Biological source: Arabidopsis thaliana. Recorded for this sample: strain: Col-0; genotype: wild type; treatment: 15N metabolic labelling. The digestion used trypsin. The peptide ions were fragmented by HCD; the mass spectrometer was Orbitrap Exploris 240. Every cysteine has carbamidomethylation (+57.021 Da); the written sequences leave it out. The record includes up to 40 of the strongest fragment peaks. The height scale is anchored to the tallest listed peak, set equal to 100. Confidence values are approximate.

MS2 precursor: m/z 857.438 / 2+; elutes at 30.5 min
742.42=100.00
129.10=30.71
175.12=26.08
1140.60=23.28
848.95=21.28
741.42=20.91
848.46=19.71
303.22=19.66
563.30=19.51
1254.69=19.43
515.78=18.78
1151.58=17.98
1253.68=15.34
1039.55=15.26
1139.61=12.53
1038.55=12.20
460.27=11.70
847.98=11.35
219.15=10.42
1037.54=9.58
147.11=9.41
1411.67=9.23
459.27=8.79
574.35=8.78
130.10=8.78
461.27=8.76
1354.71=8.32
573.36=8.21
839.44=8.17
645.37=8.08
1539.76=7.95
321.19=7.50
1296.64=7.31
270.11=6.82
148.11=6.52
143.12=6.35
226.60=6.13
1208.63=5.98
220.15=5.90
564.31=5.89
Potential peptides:
#1 KFTDESSSLTEQITK | 60%
Peak assignments: y1-H2O+ 129.10; y1+ 147.11